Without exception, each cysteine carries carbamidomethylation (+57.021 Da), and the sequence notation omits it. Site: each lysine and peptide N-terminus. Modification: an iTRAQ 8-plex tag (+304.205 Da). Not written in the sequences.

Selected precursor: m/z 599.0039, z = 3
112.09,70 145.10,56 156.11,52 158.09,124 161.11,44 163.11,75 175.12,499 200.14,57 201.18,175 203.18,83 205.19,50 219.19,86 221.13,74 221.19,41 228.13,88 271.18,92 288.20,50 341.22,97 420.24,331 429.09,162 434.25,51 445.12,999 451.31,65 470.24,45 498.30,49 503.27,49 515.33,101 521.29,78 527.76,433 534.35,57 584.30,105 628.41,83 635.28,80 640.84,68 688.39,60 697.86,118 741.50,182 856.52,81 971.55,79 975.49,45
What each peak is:
175.12 y1 +R
288.20 y2 +L
515.33 y4 +NL
628.41 y5 +L
741.50 y6 +L
856.52 y7 +D
971.55 y8 +D
688.39 y11^2+ +TFR
420.24 b1 +D
521.29 b2 +T
470.24 b5^2+ +FRD
527.76 b6^2+ +D
584.30 b7^2+ +L
640.84 b8^2+ +L
697.86 b9^2+ +N
158.09 y1-NH3
271.18 y2-NH3
498.30 y4-NH3
503.27 b2-H2O
200.14 int. LN-CO
228.13 int. LN
341.22 int. LLN
112.09 immonium R-NH3
Rank 1: DTFRDDLLNLLR, 99%
Mods: only the fixed ones | Elemental formula: C72[13C]7H131N22[15N]O24 | Calculated mass: 1793.9943 Da | Precursor mass error: -2.4 ppm | Intensity explained: 57% | Bond coverage: 10 of 11 | Source protein: Unconventional myosin-X (Myo10, D3ZJP6) | Protein positions: 566-577 | Neutral mass: 1793.990 Da | Order not fixed by the main ion series: F3-R4

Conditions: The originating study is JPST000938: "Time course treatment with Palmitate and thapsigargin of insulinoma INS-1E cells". Sample organism: Rattus rattus. Sample details: material: INS-1E insulinoma cells; strain: INS-1E. Digestion of the proteins employed trypsin. Which instrument and fragmentation? LTQ Orbitrap Velos and HCD.